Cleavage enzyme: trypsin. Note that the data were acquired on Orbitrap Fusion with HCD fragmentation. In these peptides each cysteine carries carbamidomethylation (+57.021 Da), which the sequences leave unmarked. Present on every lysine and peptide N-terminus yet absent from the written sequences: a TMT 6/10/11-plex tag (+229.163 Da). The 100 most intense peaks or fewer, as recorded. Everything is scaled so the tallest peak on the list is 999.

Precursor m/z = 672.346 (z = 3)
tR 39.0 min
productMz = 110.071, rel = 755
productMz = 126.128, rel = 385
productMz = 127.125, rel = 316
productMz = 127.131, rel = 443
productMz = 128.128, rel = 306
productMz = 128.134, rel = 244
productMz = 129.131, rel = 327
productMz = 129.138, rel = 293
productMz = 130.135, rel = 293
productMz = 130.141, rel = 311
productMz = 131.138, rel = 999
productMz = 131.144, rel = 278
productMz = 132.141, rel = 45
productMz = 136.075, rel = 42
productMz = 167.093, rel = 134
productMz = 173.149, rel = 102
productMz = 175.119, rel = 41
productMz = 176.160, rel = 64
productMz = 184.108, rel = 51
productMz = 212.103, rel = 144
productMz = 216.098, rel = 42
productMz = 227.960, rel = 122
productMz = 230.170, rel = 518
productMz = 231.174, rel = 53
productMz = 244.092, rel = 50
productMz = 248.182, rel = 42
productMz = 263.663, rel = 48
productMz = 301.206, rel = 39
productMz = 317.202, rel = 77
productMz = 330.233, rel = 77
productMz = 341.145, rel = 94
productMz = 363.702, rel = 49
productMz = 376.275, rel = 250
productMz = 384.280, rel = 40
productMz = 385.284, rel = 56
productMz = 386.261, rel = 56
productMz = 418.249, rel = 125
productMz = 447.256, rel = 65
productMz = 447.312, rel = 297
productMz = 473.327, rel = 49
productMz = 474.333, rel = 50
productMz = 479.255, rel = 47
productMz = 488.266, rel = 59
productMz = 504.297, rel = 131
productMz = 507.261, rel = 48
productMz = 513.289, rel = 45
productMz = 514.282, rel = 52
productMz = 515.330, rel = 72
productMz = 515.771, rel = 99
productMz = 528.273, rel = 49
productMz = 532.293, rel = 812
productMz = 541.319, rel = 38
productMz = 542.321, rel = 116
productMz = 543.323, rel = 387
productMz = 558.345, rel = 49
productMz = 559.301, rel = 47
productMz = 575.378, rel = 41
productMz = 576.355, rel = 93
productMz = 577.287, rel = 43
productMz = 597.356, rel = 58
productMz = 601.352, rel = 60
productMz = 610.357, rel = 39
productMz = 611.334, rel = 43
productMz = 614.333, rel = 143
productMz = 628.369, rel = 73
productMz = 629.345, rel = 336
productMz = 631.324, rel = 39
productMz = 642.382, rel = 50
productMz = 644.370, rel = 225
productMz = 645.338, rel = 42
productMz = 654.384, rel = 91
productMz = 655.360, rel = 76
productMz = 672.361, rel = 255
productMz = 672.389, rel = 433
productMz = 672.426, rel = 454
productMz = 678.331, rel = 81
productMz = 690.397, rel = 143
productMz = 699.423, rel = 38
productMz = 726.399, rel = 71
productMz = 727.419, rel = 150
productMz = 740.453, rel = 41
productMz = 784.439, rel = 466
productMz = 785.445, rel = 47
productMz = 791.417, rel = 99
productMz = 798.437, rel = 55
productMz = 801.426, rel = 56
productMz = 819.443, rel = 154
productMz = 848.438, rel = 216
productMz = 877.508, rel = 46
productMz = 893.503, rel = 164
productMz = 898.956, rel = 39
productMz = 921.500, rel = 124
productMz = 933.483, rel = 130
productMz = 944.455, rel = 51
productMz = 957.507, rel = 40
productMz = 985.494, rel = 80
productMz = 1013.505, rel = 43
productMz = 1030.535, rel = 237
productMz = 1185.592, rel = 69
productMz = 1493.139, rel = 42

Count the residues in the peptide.
Residues: 14.

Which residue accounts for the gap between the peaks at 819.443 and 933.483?
Here the gap is 114.040, a match for asparagine (N) with its residue mass of 114.043.

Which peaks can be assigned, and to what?
110.071: immonium H
126.128: tag reporter
127.125: tag reporter
127.131: tag reporter
128.128: tag reporter
128.134: tag reporter
129.131: tag reporter
129.138: tag reporter
130.135: tag reporter
130.141: tag reporter
131.138: tag reporter
131.144: tag reporter
132.141: tag reporter M+1
230.170: tag ion
231.174: tag ion M+1
301.206: b1
341.145: int PNE
376.275: y1
447.312: y2
507.261: y7-17^2
513.289: b3-64
515.771: y7^2
558.345: y3-18
576.355: y3
577.287: b3
614.333: b4-64
672.389: y4-18
678.331: b4
690.397: y4
727.419: b5-64
784.439: b6-64
785.445: b6-64 M+1
791.417: b5
801.426: y5-18
819.443: y5
848.438: b6
921.500: b7-64
933.483: y6
957.507: a7
985.494: b7
1013.505: y7-17
1030.535: y7

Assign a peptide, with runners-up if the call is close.
AM[Oxidation]ETLGHPNENEAK 99%

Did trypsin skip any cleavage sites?
There are none.

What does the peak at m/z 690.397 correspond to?
The peak at m/z 690.397 belongs to y4, i.e. the last 4 residues (NEAK), charge 1+.

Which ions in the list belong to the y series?
y1, y2, y3, y4, y5, y6 and y7.

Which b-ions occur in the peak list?
b1, b3, b4, b5, b6 and b7.